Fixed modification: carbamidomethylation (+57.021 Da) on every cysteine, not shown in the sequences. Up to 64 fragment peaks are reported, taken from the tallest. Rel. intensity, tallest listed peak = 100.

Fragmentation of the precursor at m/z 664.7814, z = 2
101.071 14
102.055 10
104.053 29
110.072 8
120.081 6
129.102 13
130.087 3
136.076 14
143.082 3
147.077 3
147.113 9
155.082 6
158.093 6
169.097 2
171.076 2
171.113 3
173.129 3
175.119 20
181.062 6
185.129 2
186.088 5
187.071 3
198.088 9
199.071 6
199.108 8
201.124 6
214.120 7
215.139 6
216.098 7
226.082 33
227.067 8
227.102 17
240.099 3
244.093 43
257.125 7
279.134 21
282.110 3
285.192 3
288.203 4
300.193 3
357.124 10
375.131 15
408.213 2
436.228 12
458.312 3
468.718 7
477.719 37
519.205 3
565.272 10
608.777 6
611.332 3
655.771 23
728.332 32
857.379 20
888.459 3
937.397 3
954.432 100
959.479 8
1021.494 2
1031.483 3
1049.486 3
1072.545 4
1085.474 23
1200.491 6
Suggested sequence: QDMPEYENFR
Reliability: 0.99
PTMs: none; Error: -1.5 ppm; Bond coverage: 8 of 9; Protein: Protein transport protein Sec23A (SEC23A, Q15436); Residues: 673-682; Protein's organism: Homo sapiens; Precursor neutral mass: 1327.548 Da; Order not shown by the fragments: N8-F9
Peak identities: {"y7": 954.432, "b2": 244.093, "y7++": 477.719, "b2-H2O": 226.082, "y5": 728.332, "imm M": 104.053, "prec-H2O++": 655.771, "y8": 1085.474, "y1": 175.119, "y6": 857.379, "int PE": 227.102, "b3": 375.131, "imm Y": 136.076, "a1": 101.071, "y3": 436.228, "imm E": 102.055, "y4": 565.272, "b3-H2O": 357.124, "b2-NH3": 227.067, "int PE-CO": 199.108, "a2": 216.098, "y7-H2O++": 468.718, "y1-NH3": 158.093, "imm F": 120.081, "y9": 1200.491, "int PEYE": 519.205, "y7-NH3": 937.397}

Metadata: Organism of origin: Homo sapiens. The technique used to fragment the peptides was HCD.